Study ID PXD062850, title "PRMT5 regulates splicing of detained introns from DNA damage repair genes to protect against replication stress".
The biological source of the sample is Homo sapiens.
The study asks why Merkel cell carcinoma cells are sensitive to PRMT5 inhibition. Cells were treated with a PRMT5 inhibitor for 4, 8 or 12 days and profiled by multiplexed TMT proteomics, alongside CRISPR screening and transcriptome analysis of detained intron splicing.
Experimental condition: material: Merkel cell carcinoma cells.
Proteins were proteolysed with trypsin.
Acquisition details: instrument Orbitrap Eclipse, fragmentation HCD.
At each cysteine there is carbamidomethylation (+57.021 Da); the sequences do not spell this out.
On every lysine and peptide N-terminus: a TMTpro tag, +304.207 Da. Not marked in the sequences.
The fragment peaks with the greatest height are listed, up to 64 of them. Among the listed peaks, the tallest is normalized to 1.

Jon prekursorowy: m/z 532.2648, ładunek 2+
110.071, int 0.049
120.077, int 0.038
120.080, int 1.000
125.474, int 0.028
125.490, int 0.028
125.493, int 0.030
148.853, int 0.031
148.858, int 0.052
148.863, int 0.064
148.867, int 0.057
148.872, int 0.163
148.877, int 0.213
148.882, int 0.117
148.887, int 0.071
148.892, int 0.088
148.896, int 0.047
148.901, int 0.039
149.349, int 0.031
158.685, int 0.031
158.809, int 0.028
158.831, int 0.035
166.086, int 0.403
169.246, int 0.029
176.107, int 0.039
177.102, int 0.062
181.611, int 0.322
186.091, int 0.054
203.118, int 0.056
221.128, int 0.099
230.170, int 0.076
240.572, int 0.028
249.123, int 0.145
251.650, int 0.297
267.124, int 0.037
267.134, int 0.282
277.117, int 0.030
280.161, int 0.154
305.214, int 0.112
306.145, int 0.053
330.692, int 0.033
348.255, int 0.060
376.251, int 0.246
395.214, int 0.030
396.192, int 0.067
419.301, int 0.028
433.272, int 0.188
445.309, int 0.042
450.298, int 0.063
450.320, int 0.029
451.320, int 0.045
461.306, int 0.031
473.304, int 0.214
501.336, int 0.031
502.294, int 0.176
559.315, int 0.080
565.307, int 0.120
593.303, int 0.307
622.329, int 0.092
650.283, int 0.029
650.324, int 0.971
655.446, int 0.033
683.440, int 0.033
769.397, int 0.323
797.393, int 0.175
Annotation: immonium F = 120.080; y1 = 166.086; y2-H2O = 249.123; y2 = 267.134; cleaved tag = 305.214; internal GFT = 306.145; a1 = 348.255; b1 = 376.251; y3-H2O = 396.192; b2 = 433.272; a3 = 565.307; b3 = 593.303; a4 = 622.329; b4 = 650.324; a5 = 769.397; b5 = 797.393
Proposed peptide: AGCGFTF (prob. 0.98)
Modifications: only the fixed ones
Formula: C42[13C]7H71N9[15N]2O13S
Matched intensity: 57%
Backbone bonds with an ion: 6 of 6
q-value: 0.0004
From protein: Zinc finger protein castor homolog 1 (CASZ1, Q86V15)
Location: 673-679
Neutral mass: 1062.515 Da
Specificity: one end was not made by the enzyme
Order not shown by the fragments: none